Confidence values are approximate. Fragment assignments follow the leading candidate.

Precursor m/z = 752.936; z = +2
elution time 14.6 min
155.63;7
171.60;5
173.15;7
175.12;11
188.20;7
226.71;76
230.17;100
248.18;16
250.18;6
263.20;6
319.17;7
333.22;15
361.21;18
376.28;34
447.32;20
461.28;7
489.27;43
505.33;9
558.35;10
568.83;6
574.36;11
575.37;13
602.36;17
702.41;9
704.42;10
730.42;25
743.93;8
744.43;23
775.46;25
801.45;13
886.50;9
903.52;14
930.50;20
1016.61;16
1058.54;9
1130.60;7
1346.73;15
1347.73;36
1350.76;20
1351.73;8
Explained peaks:
- 230.17: whole tag
- 489.27: b2
- 376.28: y1
- 730.42: b4
- 775.46: y5
- 744.43: p-NH3^2+
- 930.50: b6
- 447.32: y2
- 361.21: b1
- 602.36: b3
- 1016.61: y7
- 333.22: a1
- 903.52: y6
- 801.45: b5
- 575.37: y3
- 574.36: a3
- 704.42: y4
- 558.35: y3-NH3
- 886.50: y6-NH3
- 1058.54: b7
- 702.41: a4
- 743.93: p-H2O^2+
- 461.28: a2
Best hit: (tmt)-MQLQAEQAK(tmt)
Conf.: high
PTMs: a TMT 6/10/11-plex tag on the N-terminus and a TMT 6/10/11-plex tag on K9 | Calculated mass: 1503.8485 Da | Intensity explained: 65% | Cleavages seen: 8 of 8 | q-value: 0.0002

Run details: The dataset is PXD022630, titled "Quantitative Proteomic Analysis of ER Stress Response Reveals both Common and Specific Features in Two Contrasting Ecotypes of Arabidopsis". Sample: Arabidopsis thaliana. Experimental condition: material: whole seedlings. The protease here was trypsin. Run on Q Exactive, fragmented with HCD.